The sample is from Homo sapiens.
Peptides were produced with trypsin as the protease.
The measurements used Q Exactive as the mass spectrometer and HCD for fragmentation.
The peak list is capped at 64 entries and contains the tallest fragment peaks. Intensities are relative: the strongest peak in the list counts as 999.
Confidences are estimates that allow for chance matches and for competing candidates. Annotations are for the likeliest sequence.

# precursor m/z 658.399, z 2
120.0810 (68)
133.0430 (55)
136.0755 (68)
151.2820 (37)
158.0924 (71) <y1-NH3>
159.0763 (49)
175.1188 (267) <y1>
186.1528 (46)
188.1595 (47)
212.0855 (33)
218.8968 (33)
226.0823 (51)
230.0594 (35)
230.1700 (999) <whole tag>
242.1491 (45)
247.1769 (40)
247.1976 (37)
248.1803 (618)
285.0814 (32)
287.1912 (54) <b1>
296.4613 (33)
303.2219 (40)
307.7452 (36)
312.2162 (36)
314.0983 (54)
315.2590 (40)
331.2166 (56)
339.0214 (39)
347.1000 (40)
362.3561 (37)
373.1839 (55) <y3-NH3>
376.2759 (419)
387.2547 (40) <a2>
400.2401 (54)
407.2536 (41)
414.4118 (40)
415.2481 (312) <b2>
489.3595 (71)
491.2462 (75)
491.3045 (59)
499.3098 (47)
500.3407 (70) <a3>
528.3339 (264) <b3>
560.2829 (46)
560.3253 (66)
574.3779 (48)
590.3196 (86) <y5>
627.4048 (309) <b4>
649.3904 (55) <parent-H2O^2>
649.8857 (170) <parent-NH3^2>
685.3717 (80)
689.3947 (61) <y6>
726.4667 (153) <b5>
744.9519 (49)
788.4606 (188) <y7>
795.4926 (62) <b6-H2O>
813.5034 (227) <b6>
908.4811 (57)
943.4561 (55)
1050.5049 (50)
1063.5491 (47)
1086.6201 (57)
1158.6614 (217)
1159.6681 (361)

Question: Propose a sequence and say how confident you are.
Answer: (tmt)-GQIVVSLQSR (99%)

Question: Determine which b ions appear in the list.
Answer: b1, b2, b3, b4, b5 and b6.

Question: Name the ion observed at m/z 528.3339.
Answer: The peak at m/z 528.3339 is b3: the first 3 residues (GQI), charge 1+.

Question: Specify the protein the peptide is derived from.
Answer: E3 ubiquitin-protein ligase SMURF2 (SMURF2, Q9HAU4), residues 130 to 139.